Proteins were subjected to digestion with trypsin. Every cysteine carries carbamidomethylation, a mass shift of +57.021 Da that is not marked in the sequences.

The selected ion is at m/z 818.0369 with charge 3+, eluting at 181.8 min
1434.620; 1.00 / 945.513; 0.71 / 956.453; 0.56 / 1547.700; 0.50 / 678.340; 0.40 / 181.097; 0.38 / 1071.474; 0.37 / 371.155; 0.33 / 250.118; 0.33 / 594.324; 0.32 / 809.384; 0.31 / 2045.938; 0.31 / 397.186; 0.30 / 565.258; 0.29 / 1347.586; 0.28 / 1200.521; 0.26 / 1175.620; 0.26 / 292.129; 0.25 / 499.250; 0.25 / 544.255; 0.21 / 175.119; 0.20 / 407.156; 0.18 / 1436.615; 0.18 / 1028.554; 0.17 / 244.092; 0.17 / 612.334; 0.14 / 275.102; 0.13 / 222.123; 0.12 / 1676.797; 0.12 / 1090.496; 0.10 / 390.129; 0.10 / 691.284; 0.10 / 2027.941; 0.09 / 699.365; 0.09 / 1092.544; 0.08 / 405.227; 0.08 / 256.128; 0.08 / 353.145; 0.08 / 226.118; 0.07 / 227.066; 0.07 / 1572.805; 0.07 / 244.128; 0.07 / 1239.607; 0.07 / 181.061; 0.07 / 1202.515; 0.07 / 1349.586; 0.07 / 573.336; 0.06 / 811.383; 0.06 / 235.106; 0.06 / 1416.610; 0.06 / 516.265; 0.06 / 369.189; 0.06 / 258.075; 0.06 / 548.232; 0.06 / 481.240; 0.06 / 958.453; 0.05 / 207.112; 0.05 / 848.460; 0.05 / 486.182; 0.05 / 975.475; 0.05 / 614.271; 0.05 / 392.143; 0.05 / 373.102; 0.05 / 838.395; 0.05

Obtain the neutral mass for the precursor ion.
2451.089 Da = 3 × (m/z − 1.00728).

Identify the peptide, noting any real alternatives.
YQDPGTDKISFEDFMLCMVR
ID confidence: confident, 99%
Other possibilities: none in contention

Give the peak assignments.
175.119: y_1, 207.112: SF-CO internal, 235.106: SF internal, 244.092: QD internal, 244.128: DK internal, 256.128: PGT internal, 275.102: b_2-NH3, 292.129: b_2, 371.155: DPGT internal, 390.129: b_3-NH3, 392.143: FED internal, 405.227: y_3, 407.156: b_3, 499.250: PGTDK internal, 544.255: b_10-H2O++, 548.232: y_4-NH3, 565.258: y_4, 612.334: PGTDKI internal, 678.340: y_5, 809.384: y_6, 838.395: y_13++, 956.453: y_7, 1071.474: y_8, 1200.521: y_9, 1347.586: y_10, 1416.610: y_11-H2O, 1434.620: y_11, 1547.700: y_12, 2027.941: y_17-H2O, 2045.938: y_17

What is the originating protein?
Calpain (P27730), residues 706 to 725 (shared; other genes: 1).

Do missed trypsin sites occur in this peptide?
Missed cleavage count: 1; located after K8.

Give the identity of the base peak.
m/z 1434.620 is identified as y_11, representing the last 11 residues (SFEDFMLCMVR), charge 1+.

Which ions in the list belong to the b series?
b2 and b3.